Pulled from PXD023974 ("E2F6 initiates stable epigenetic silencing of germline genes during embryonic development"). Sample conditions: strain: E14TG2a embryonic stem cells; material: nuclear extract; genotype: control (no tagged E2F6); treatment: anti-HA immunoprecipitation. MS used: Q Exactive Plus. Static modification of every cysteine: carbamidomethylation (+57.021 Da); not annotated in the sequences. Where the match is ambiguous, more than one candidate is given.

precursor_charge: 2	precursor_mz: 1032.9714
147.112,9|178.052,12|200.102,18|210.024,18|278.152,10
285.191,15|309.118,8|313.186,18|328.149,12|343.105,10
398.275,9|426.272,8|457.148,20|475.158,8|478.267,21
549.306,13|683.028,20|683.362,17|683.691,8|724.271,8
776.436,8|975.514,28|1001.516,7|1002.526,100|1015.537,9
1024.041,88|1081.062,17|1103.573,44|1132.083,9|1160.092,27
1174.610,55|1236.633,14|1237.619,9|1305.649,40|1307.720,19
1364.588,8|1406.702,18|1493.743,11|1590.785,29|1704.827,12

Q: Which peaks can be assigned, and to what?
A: [(147.112, "y1"), (278.152, "y2"), (328.149, "TPE internal"), (343.105, "b3-H2O"), (457.148, "b5-H2O"), (475.158, "b5"), (478.267, "y4"), (549.306, "y5"), (776.436, "y7"), (1002.526, "y9"), (1103.573, "y10"), (1174.610, "y11"), (1305.649, "y12"), (1406.702, "y13"), (1493.743, "y14"), (1590.785, "y15"), (1704.827, "y17")]

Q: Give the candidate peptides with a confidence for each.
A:
1. EACGGPSTMATPENLASLMK - confident

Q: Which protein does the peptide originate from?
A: Chromobox protein homolog 2 (Cbx2, P30658), residues 221 to 240.

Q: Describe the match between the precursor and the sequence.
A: The calculated value is m/z 1032.9736, and the resulting error is -2.1 ppm.

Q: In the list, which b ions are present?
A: b5.

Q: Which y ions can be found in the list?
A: y1, y2, y4, y5, y7, y9, y10, y11, y12, y13, y14, y15 and y17.